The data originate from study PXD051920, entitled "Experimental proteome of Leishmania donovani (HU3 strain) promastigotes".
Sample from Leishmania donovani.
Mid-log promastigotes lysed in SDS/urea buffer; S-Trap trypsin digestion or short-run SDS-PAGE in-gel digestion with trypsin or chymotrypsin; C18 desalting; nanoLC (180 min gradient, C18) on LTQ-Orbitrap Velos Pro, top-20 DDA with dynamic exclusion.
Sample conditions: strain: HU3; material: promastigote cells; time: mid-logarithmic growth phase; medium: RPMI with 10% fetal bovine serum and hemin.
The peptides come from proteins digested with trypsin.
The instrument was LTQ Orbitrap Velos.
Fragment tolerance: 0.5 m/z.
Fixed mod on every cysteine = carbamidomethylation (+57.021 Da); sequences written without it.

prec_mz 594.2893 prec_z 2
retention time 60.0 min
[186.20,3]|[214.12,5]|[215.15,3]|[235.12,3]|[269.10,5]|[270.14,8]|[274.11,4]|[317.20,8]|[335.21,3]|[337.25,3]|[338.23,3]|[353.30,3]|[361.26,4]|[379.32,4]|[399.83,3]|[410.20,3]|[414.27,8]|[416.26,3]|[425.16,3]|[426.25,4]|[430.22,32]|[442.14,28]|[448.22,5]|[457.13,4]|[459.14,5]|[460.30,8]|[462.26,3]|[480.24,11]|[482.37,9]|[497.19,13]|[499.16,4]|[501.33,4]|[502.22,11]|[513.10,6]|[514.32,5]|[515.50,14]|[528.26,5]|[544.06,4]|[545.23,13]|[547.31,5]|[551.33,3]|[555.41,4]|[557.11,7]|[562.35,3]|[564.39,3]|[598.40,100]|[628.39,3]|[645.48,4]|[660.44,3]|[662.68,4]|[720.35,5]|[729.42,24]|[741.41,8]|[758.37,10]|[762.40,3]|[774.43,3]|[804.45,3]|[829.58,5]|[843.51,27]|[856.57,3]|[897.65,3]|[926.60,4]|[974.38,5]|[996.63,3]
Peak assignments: 186.20 -> a3, 214.12 -> b3, 317.20 -> a4, 430.22 -> y4, 442.14 -> b5-17, 459.14 -> b5, 501.33 -> y5, 598.40 -> y6, 729.42 -> y7, 741.41 -> b8-17, 758.37 -> b8, 843.51 -> y8, 926.60 -> b10
Peptide matches:
* AAAMNMPAPASR | 99%
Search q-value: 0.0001
Neutral mass: 1186.564 Da
Order taken from the database: P9-A10, S11-R12